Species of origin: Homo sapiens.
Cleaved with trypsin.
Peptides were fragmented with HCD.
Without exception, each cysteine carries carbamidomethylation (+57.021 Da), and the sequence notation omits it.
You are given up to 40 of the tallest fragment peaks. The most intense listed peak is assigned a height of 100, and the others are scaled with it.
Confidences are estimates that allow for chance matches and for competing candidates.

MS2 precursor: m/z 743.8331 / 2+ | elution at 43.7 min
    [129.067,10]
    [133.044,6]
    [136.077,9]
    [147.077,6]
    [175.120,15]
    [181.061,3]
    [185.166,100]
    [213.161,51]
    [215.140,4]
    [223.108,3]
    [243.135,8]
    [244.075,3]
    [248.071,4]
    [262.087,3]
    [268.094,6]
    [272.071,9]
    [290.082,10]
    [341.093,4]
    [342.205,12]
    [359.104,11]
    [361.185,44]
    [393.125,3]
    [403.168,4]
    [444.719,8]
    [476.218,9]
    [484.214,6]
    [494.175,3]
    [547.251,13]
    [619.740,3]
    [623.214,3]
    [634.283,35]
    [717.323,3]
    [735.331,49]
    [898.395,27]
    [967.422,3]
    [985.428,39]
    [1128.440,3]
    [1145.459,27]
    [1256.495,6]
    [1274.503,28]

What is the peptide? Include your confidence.
VIECSYTSADGQ[+0.9840]R (99%)

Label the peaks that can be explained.
133.044 imm C(cam), 136.077 imm Y, 175.120 y1, 185.166 a2, 213.161 b2, 215.140 internal IE-CO, 243.135 internal IE, 248.071 internal CS, 262.087 internal EC-CO, 272.071 internal EC-H2O, 290.082 internal EC, 342.205 b3, 361.185 y3, 403.168 internal IEC, 476.218 y4, 484.214 y9-H2O++, 547.251 y5, 634.283 y6, 717.323 y7-H2O, 735.331 y7, 898.395 y8, 967.422 y9-H2O, 985.428 y9, 1128.440 y10-NH3, 1145.459 y10, 1256.495 y11-H2O, 1274.503 y11